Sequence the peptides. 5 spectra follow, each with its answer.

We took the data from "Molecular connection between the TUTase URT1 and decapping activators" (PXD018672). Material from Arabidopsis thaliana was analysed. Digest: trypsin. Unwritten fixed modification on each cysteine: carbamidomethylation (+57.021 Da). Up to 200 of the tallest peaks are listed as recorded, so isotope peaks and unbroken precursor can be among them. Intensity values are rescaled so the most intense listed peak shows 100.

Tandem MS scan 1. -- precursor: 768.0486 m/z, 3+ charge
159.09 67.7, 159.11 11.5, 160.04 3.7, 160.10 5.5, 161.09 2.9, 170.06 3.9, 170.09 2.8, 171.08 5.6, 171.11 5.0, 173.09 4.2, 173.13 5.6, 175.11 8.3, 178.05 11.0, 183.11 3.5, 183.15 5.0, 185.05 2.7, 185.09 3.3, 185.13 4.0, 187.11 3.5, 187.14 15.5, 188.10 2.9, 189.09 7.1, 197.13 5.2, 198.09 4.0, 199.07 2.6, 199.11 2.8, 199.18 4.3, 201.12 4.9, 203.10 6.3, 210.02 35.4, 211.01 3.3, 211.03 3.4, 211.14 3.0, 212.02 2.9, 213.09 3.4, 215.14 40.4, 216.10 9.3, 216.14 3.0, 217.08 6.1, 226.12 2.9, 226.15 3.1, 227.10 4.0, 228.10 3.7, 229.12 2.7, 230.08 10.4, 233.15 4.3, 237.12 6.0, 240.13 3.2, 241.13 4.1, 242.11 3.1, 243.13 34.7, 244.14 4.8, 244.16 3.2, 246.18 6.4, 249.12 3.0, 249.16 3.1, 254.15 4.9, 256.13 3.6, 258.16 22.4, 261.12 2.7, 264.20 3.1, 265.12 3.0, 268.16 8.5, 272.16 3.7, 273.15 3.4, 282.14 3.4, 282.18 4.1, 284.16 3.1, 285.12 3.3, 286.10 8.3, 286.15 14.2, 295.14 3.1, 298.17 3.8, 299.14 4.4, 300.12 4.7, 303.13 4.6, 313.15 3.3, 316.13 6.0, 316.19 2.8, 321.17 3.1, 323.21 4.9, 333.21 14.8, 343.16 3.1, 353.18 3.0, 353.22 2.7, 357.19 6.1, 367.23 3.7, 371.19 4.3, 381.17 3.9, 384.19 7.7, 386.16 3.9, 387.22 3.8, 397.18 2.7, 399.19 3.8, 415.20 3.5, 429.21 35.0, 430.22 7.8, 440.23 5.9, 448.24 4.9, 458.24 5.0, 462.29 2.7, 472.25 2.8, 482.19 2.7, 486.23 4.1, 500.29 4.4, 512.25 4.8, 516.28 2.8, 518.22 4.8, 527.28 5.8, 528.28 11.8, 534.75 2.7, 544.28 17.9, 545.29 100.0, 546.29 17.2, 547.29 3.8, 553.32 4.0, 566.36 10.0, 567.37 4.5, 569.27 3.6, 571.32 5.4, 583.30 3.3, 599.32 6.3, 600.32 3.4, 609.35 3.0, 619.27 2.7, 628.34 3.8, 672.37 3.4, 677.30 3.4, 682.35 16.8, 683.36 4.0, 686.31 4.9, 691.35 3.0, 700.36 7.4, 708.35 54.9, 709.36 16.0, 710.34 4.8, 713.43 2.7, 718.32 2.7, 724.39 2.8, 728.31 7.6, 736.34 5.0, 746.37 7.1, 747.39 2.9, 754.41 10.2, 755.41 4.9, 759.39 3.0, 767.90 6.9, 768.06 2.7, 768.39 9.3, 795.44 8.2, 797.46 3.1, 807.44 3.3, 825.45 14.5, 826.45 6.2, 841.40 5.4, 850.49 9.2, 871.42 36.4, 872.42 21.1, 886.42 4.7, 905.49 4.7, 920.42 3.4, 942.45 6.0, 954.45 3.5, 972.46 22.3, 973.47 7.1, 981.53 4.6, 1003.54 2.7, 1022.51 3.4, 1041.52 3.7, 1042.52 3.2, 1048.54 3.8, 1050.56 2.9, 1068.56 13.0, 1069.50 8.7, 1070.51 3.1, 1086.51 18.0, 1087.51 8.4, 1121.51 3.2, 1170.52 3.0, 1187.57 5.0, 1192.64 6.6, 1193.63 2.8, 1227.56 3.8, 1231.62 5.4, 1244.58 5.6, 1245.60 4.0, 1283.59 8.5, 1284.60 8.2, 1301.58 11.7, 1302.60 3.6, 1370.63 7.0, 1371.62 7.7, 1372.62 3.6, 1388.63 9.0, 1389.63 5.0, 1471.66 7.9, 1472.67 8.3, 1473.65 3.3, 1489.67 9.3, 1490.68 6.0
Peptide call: RLEWVASISSGGSTYYPDSVK (0.90)
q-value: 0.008
Fragment annotation:
159.09: imm(W)
160.10: imm(W) iso1
246.18: y2+
254.15: internal-ASI-H2O
272.16: internal-ASI
273.15: y5++
300.12: internal-PDS
303.13: internal-GGST
316.19: y3-NH3+
333.21: y3+
357.19: internal-WVA
399.19: internal-PDSV
429.21: internal-LEW
430.22: internal-LEW iso1
448.24: y4+
486.23: internal-EWVA
527.28: y5-H2O+
528.28: internal-LEWV
545.29: y5+
546.29: y5+ iso1
547.29: y5+ iso2
708.35: y6+
709.36: y6+ iso1
871.42: y7+
872.42: y7+ iso1
954.45: y8-H2O+
972.46: y8+
973.47: y8+ iso1
1069.50: b20-H2O++

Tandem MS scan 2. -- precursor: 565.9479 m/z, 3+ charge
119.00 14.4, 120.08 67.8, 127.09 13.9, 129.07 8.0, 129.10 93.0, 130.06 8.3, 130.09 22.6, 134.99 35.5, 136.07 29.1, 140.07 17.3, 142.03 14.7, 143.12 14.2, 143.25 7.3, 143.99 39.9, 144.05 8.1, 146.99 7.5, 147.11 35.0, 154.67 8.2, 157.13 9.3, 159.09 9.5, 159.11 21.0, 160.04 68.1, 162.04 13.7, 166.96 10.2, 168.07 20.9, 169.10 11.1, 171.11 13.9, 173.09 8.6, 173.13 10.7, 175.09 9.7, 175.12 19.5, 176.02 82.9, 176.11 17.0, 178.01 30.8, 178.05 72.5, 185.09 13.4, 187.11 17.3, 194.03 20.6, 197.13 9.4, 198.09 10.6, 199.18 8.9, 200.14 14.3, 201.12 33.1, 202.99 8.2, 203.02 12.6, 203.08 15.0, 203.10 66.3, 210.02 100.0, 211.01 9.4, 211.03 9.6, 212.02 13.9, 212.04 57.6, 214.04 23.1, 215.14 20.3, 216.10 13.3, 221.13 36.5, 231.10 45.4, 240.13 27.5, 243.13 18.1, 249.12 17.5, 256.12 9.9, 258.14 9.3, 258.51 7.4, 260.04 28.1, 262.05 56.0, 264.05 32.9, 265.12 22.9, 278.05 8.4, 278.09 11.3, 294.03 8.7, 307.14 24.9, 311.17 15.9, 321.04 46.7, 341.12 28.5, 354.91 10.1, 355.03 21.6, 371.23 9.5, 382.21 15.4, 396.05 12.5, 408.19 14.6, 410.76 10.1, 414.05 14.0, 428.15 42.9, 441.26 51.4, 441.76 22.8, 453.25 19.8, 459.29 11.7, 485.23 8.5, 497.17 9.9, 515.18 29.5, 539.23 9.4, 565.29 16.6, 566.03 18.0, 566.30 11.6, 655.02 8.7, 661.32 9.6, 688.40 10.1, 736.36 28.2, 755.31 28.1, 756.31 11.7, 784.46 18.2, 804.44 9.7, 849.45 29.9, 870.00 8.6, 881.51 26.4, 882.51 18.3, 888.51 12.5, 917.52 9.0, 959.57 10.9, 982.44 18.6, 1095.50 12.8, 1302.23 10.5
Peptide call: TEIEKLNLSEMTCK (0.90)
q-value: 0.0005
Fragment annotation:
129.10: y1-H2O+
130.09: y1-NH3+
147.11: y1+
203.10: a2+
231.10: b2+
307.14: y2+
408.19: y3+
539.23: y4+
755.31: y6+
756.31: y6+ iso1
982.44: y8+
1095.50: y9+

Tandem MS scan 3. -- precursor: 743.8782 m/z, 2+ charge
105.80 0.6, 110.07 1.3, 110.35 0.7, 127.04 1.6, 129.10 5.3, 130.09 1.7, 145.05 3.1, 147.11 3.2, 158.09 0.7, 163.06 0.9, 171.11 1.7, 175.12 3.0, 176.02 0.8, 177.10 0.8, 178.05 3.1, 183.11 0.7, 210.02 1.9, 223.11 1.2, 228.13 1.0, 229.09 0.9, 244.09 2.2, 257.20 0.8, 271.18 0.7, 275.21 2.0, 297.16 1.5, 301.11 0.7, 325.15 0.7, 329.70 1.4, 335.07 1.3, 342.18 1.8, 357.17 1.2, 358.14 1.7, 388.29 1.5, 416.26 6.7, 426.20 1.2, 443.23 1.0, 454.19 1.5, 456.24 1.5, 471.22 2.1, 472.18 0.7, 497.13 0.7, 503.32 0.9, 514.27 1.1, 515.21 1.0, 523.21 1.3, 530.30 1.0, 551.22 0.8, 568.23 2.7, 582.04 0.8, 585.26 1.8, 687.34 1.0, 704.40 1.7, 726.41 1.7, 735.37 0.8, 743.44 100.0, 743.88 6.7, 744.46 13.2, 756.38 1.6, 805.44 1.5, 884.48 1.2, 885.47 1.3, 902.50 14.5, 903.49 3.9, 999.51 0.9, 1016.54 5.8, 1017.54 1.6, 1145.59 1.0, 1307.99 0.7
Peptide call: LGGNENPTSNDLKK (0.99)
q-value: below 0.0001
Fragment annotation:
129.10: y1-H2O+
130.09: y1-NH3+
147.11: y1+
171.11: b2+
228.13: b3+
229.09: internal-GGN
244.09: internal-NE
257.20: y2-H2O+
275.21: y2+
301.11: internal-GNE
325.15: b4-NH3+
342.18: b4+
358.14: internal-NEN
388.29: y3+
443.23: a5+
454.19: b5-NH3+
471.22: b5+
503.32: y4+
515.21: internal-PTSND
568.23: b6-NH3+
585.26: b6+
687.34: y13++
704.40: y6+
735.37: precursor-NH3++
743.88: precursor++
805.44: y7+
884.48: y8-H2O+
885.47: y8-NH3+
902.50: y8+
903.49: y8+ iso1
999.51: y9-NH3+
1016.54: y9+
1017.54: y9+ iso1

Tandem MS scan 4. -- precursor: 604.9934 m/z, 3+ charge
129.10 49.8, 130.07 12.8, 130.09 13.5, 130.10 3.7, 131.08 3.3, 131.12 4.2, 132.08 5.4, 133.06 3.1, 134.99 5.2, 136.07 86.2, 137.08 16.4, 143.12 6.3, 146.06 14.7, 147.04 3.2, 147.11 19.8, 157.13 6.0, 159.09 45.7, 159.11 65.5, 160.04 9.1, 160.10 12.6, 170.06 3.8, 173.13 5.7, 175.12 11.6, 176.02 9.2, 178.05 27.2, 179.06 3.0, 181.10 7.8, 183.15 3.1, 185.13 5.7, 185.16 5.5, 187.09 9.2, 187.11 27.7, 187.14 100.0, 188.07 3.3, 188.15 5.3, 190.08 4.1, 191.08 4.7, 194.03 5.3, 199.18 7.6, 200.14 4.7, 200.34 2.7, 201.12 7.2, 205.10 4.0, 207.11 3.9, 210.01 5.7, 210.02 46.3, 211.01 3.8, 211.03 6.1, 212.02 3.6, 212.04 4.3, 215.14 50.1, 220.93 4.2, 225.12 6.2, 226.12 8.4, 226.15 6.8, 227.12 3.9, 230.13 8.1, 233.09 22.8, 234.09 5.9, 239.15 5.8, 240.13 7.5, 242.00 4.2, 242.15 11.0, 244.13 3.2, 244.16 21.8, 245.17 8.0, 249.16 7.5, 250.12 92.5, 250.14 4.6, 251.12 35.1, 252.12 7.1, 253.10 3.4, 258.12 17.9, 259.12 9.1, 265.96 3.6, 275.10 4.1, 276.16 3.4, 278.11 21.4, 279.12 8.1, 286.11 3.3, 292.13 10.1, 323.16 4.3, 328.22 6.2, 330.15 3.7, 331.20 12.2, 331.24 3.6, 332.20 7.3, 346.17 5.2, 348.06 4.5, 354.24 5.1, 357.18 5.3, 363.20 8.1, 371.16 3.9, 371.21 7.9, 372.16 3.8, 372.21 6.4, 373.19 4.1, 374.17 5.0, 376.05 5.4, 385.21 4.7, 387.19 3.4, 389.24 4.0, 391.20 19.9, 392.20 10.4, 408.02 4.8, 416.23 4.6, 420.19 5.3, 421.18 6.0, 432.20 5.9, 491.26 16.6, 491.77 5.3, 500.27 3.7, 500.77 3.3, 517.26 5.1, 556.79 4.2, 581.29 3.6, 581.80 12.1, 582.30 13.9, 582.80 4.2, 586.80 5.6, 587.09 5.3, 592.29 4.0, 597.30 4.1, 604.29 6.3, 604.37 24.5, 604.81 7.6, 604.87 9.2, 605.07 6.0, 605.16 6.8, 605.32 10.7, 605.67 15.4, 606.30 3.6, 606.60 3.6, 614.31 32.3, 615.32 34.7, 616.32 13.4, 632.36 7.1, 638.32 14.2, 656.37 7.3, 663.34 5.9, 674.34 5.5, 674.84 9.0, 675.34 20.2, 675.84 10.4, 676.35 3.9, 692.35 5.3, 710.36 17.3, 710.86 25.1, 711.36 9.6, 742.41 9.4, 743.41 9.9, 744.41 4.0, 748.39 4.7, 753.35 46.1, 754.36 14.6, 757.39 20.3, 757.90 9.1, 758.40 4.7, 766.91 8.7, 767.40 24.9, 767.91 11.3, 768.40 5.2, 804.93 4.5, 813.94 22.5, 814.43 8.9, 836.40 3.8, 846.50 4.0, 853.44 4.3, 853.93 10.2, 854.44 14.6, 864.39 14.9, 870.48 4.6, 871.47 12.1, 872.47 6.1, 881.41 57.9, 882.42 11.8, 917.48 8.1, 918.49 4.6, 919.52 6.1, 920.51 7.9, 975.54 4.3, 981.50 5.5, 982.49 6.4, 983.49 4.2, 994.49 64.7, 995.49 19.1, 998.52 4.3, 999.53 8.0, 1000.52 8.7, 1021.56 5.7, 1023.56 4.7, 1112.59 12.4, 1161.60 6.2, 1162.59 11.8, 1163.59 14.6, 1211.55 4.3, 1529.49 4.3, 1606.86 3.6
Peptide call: SVISDAKHETLSGVLEK (0.90)
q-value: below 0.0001
Fragment annotation:
129.10: y1-H2O+
130.09: y1-NH3+
130.10: y1-H2O+ iso1
147.11: y1+
159.11: a2+
187.11: b2+
389.24: y3+
556.79: y10++
582.30: b11-H2O++
582.80: b11-H2O++ iso1
632.36: y6+
656.37: y12++
663.34: b13++
748.39: y14-H2O++
757.39: y14++
757.90: y14++ iso1
758.40: y14++ iso2
804.93: y15-H2O++
813.94: y15++
846.50: y8+
975.54: y9+
1112.59: y10+
1163.59: b11-H2O+

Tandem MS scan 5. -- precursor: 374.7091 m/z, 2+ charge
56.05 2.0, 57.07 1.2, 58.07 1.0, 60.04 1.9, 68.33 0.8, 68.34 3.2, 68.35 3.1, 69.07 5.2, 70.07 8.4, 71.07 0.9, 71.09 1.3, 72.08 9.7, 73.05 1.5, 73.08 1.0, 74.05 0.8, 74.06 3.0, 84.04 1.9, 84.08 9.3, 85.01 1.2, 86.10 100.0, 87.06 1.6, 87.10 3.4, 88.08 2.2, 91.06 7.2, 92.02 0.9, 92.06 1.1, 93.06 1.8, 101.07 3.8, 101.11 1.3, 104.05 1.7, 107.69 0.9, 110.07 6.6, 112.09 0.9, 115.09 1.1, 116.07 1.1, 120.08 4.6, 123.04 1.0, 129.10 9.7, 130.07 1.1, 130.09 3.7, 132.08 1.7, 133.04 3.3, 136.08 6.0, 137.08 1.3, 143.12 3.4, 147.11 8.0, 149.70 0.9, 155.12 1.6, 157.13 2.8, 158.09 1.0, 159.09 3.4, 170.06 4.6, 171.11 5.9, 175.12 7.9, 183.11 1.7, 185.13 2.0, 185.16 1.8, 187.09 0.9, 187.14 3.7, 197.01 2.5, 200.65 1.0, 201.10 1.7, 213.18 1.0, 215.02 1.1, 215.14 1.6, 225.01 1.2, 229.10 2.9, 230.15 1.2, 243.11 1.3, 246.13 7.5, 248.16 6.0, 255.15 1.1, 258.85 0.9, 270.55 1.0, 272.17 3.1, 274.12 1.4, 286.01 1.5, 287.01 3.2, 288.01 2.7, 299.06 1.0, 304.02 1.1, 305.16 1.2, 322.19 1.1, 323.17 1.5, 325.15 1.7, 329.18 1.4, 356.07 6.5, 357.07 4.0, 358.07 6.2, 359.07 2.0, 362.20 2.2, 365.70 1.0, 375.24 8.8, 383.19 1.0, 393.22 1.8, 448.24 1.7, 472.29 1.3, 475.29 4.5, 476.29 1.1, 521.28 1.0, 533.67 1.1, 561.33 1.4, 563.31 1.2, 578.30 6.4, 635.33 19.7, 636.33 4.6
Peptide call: IGGQAFR (0.99)
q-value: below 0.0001
Fragment annotation:
84.04: imm(Q-NH3)
86.10: imm(L/I)
87.10: imm(L/I) iso1
101.07: imm(Q)
112.09: imm(R-NH3)
120.08: imm(F)
143.12: a2+
158.09: y1-NH3+
171.11: b2+
175.12: y1+
243.11: internal-GGQ
305.16: y2-NH3+
322.19: y2+
393.22: y3+
521.28: y4+
578.30: y5+
635.33: y6+
636.33: y6+ iso1